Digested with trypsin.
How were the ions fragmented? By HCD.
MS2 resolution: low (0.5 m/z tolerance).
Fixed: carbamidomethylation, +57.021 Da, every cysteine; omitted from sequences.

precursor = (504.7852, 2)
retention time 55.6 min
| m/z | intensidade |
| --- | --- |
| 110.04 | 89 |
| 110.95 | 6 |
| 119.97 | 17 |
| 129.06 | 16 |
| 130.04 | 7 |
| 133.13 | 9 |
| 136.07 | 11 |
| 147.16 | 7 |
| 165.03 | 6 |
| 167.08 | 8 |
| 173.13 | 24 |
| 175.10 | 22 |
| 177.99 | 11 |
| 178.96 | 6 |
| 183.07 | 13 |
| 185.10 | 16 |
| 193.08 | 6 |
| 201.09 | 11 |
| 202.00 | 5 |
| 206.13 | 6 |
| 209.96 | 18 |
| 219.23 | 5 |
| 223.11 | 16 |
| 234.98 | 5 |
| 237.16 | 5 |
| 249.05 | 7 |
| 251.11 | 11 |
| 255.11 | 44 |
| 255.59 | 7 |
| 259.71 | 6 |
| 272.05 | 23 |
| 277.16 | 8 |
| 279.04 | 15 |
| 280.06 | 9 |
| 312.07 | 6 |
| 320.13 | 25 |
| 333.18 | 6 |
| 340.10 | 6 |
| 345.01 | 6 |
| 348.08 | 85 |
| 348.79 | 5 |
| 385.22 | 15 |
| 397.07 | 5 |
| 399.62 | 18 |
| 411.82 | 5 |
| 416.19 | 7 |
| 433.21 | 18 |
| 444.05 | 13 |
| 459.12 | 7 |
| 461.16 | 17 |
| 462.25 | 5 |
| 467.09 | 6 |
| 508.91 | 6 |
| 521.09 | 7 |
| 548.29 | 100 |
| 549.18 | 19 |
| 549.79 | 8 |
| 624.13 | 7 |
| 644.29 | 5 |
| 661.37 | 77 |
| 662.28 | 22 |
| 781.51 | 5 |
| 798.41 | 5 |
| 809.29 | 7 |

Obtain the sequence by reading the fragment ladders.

The precursor m/z of 504.7852 at charge 2+ translates to a neutral mass of 1007.556 Da.

y series read C-terminus first; origin at water plus a proton (19.018):
y1 175.10: +156.08 = R
y2 272.05: +96.95 = P
y3 385.22: +113.17 = L/I
y4 548.29: +163.07 = Y
y5 661.37: +113.08 = L/I
y6 798.41: +137.04 = H
Beyond the last y ion, up to the whole peptide (MH+): 210.15 = maybe L/I + P; order not shown

Start at 1.007 (a proton) and follow the b series from the N-terminus:
b 348.08: +347.07 = an unresolved gap
b 461.16: +113.08 = L/I

So far the sequence reads [210.15 Da]HLYLPR, with masses in place of the unread parts. Mass does not tell L from I, so L stands for either.

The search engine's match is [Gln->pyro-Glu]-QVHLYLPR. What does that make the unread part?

210.15: [Gln->pyro-Glu]-QV, 210.100 by calculation
Its calculated mass is 1007.555 Da, and the precursor gives 1007.556.

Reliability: 99%
Annotation:
548.29 y4
110.04 imm. H
348.08 b3
661.37 y5
255.11 y2-NH3
320.13 a3
272.05 y2
175.10 y1
662.28 y5 13C
549.18 y4 13C
399.62 y6^2
433.21 a4
461.16 b4
385.22 y3
183.07 a2
136.07 imm. Y
193.08 b2-H2O
644.29 y5-NH3
462.25 b4 13C
798.41 y6